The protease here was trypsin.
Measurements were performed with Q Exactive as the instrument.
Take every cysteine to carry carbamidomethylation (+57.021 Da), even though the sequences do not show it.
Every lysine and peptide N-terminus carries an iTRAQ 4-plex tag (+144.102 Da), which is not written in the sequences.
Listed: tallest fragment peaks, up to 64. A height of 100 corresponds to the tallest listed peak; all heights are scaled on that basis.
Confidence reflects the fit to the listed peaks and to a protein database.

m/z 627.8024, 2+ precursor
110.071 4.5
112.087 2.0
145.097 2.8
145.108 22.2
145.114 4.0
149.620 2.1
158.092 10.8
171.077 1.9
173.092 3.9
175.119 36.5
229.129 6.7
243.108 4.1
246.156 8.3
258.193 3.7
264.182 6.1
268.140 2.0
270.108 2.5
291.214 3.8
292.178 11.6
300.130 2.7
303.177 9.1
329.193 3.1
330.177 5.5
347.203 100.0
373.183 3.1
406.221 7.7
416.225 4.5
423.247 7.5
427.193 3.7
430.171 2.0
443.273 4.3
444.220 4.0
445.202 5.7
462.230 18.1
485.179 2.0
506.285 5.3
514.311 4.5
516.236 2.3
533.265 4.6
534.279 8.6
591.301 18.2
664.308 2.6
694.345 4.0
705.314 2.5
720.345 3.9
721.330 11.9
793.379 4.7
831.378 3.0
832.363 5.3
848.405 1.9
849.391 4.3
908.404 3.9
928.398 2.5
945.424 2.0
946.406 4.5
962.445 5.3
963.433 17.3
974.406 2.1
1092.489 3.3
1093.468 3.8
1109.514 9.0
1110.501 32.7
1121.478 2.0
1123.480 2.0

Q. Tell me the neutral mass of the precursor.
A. A neutral mass of 1253.590 Da follows from (m/z − 1.00728) × 2.

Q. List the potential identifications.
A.
1. FNQGMAN(+0.98)TAR, 0.99

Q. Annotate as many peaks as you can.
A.
R-NH3 immonium: 112.087
int. TA-CO: 145.097
intact tag: 145.108
y1-NH3: 158.092
int. TA: 173.092
y1: 175.119
y2-NH3: 229.129
int. NQ: 243.108
y2: 246.156
a1: 264.182
b1: 292.178
int. NQG: 300.130
y3-H2O: 329.193
y3-NH3: 330.177
y3: 347.203
b2: 406.221
y4-H2O: 444.220
y4-NH3: 445.202
y4: 462.230
a3: 506.285
y5-NH3: 516.236
y5: 533.265
b3: 534.279
b4: 591.301
y6: 664.308
b5-NH3: 705.314
y7: 721.330
b6: 793.379
y8-H2O: 831.378
y8-NH3: 832.363
y8: 849.391
b7: 908.404
y9-H2O: 945.424
y9-NH3: 946.406
y9: 963.433

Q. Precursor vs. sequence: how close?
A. The m/z calculates to 627.8045, so the error is -3.4 ppm.

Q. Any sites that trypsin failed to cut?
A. No missed cleavages.

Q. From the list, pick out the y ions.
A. y1, y2, y3, y4, y5, y6, y7, y8 and y9.